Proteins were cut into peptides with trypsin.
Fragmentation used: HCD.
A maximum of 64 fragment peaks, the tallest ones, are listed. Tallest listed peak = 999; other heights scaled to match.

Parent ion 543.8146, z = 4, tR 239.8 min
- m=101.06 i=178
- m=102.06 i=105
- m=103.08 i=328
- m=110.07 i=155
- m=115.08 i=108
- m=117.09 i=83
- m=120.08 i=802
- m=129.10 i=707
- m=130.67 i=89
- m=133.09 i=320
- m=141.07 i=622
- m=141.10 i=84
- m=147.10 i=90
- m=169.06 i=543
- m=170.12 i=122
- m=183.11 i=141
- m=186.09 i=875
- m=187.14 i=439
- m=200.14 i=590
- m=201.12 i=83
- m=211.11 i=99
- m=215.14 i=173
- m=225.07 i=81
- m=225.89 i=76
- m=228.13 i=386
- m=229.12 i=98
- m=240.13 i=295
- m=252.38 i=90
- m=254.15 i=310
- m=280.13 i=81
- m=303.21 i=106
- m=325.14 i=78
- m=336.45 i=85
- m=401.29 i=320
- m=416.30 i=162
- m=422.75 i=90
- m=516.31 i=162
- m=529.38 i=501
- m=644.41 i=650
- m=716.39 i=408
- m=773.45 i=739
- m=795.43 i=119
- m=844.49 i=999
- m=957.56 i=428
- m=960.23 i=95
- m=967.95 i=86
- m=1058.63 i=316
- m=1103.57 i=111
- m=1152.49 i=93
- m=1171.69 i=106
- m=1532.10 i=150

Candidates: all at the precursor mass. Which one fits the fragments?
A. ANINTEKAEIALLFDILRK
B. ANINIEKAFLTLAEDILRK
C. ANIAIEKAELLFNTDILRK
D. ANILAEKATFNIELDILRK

B, i.e. ANINIEKAFLTLAEDILRK. Matched b and y ions by option: 5 for A, 11 for B, 5 for C and 5 for D.

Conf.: 0.99
Annotated peaks: 102.06: immonium E, 120.08: immonium F, 129.10: y(1)-H2O, 169.06: b(2)-NH3, 186.09: b(2), 187.14: int. LT-CO, 200.14: y(3)-NH3++, 201.12: int. DI-CO, 215.14: int. LT, 228.13: int. NI, 229.12: int. DI, 303.21: y(2), 416.30: y(3), 422.75: y(7)++, 529.38: y(4), 644.41: y(5), 773.45: y(6), 844.49: y(7), 957.56: y(8), 1058.63: y(9), 1171.69: y(10)